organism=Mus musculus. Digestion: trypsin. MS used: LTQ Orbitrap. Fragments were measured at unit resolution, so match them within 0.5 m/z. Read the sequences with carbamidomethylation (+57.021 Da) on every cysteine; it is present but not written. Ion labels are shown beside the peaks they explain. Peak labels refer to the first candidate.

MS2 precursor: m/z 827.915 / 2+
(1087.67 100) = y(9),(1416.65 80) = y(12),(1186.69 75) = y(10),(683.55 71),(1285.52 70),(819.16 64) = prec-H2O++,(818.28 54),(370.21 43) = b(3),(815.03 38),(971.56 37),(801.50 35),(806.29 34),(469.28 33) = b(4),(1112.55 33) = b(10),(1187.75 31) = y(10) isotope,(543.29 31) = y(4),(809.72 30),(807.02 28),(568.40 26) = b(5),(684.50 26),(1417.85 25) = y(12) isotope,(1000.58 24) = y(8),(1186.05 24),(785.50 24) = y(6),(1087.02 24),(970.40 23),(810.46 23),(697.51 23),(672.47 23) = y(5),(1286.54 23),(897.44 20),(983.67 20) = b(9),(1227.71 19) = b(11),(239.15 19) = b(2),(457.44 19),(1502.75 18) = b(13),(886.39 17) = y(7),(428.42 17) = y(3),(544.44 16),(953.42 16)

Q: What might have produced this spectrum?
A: THMVVSNTLEDFQK[Label:13C(6)]
Estimated probability: 0.99